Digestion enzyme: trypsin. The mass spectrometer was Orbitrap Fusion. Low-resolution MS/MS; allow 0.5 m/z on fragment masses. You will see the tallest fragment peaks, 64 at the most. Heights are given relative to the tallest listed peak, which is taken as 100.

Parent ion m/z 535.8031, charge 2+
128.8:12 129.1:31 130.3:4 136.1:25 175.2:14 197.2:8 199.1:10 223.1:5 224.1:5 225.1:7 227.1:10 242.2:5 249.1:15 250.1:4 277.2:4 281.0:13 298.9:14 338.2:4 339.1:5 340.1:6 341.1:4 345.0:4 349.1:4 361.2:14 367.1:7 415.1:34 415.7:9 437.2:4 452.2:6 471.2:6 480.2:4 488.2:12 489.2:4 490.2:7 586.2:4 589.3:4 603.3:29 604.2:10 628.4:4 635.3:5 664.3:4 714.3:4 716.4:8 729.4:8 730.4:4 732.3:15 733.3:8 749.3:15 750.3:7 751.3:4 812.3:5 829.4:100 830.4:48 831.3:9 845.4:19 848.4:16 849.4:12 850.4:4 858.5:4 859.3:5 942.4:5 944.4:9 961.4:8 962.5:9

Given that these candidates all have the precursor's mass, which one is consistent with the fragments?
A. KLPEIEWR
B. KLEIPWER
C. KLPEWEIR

Answer: A

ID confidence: almost certain
Interpreted peaks:
- y1, 175.2
- y2, 361.2
- y3, 490.2
- y4, 603.3
- y5, 732.3
- y6, 829.4
- y6^2+, 415.1
- y7, 942.4
- b2, 242.2
- b3, 339.1
- y4-NH3, 586.2
- y5-H2O, 714.3
- y6-NH3, 812.3
- b2-NH3, 225.1
- y4 isotope, 604.2
- y5 isotope, 733.3
- y6 isotope, 830.4